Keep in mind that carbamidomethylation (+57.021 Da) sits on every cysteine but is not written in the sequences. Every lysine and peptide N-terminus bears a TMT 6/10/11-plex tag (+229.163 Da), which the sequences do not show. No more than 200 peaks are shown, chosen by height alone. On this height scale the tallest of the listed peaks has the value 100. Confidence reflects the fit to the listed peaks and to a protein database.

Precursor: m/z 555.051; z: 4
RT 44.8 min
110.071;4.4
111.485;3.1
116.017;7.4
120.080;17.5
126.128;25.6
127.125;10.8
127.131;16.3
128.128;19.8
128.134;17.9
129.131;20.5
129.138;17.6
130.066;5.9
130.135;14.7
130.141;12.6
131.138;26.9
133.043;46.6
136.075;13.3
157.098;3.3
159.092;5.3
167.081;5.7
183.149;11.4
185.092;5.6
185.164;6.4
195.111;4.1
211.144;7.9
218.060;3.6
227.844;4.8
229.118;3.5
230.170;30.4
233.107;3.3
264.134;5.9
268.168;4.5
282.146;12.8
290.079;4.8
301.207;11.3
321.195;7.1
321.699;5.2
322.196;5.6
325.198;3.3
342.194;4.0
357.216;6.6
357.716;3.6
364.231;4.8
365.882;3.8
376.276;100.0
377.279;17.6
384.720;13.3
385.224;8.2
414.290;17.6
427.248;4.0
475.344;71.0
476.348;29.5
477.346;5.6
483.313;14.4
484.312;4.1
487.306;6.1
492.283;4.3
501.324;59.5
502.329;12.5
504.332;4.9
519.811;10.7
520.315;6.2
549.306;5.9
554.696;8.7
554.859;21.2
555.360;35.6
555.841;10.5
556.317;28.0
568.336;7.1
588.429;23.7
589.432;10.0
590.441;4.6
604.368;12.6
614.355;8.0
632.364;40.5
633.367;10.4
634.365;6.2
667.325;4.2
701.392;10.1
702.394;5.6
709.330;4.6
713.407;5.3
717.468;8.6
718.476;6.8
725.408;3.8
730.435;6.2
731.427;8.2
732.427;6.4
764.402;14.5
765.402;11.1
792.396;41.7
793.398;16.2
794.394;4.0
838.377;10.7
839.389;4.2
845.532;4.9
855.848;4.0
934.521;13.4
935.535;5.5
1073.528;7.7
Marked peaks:
376.276 → y(1) +K
475.344 → y(2) +V
588.429 → y(3) +L
717.468 → y(4) +E
934.521 → y(6) +GC
713.407 → y(11)++
301.207 → b(1) +A
414.290 → b(2) +L
501.324 → b(3) +S
632.364 → b(4) +M
792.396 → b(5) +C
1073.528 → b(8) +PPS
483.313 → b(3)-H2O
614.355 → b(4)-H2O
604.368 → a(4)
764.402 → a(5)
157.098 → int(PS-CO)
167.081 → int(PS-H2O)
183.149 → int(PL-CO)
185.092 → int(PS)
195.111 → int(PP)
211.144 → int(PL)
218.060 → int(GC)
264.134 → int(PPS-H2O)
268.168 → int(PLG)
282.146 → int(PPS)
290.079 → int(CE)
492.283 → int(PPSPL)
549.306 → int(PPSPLG)
133.043 → imm C(cam)
230.170 → cleaved tag
126.128 → reporter ion
127.125 → reporter ion
127.131 → reporter ion
128.128 → reporter ion
128.134 → reporter ion
129.131 → reporter ion
129.138 → reporter ion
130.135 → reporter ion
130.141 → reporter ion
131.138 → reporter ion
377.279 → y(1) iso1
476.348 → y(2) iso1
484.312 → b(3)-H2O iso1
502.329 → b(3) iso1
589.432 → y(3) iso1
590.441 → y(3) iso2
633.367 → b(4) iso1
634.365 → b(4) iso2
718.476 → y(4) iso1
765.402 → a(5) iso1
793.398 → b(5) iso1
Rank 1: ALSMCPPSPLGCELVK (0.99)
Chemical formula: C91[13C]8H167N21[15N]2O27S3 | Explained intensity: 71% | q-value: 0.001 | Protein match: Insulin-like growth factor-binding protein 5 (IGFBP5, P24593)

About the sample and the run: Sample organism: Homo sapiens. Sample conditions: material: vitreous humor. The protein sample was treated with trypsin for digestion. The instrument was Orbitrap Exploris 480, and the fragmentation method was HCD.